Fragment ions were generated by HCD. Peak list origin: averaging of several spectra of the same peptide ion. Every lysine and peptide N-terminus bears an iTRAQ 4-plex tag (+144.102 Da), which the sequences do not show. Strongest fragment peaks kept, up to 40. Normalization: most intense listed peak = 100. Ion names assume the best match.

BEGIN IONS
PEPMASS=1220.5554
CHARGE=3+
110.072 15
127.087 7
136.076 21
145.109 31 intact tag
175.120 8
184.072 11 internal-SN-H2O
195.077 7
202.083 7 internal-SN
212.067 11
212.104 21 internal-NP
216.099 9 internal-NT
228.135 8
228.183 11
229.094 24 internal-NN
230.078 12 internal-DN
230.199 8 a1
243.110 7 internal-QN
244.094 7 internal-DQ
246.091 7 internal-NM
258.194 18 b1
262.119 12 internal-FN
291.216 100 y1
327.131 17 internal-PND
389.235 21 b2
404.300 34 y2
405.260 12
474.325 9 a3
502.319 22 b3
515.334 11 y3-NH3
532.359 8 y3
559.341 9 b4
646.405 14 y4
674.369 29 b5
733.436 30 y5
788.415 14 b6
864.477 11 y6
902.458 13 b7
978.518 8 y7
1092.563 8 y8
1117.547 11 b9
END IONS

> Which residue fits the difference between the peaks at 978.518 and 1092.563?
gap=114.045; residue=asparagine (N); residue mass=114.043

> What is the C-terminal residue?
The residue is lysine (K).

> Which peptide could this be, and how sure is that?
LMLGDNNTNMNDFNFNPNDQNNNMSNQLK (very strong, 99%)